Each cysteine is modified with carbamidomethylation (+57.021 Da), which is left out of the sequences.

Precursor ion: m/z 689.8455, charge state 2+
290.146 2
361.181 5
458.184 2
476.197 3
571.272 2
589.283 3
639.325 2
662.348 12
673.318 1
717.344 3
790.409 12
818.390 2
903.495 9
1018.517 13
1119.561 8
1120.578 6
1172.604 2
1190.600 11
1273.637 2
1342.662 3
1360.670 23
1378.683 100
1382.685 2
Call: TSATDLQTK(+72.02)ADR, fairly confident
PTMs: lactylation on K9; Elemental formula: C55H95N17O24; Theoretical neutral mass: 1377.6736 Da; Matched intensity: 84%; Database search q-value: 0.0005; From protein: 3'(2'),5'-bisphosphate nucleotidase 1 (Bpnt1, Q9Z0S1); Location: 41-52; Order taken from the database: T4-D5, D11-R12
Fragment matches:
- y2, 290.146
- y3, 361.181
- b5-H2O, 458.184
- b5, 476.197
- b6-H2O, 571.272
- b6, 589.283
- y11^2+, 639.325
- y5, 662.348
- b7, 717.344
- y6, 790.409
- b8, 818.390
- y7, 903.495
- b9, 1018.517
- y9, 1119.561
- y10-H2O, 1172.604
- y10, 1190.600
- prec, 1378.683

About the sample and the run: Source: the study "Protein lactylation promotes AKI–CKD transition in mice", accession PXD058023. The sample comes from Mus musculus. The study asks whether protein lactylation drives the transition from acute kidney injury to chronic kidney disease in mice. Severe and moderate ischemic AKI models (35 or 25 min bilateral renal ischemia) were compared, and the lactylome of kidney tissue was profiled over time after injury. Sample details: material: kidney. The protease here was trypsin. Data acquired on timsTOF Pro. Multiply charged fragments may be listed at their singly charged m/z, since the data were charge-deconvoluted.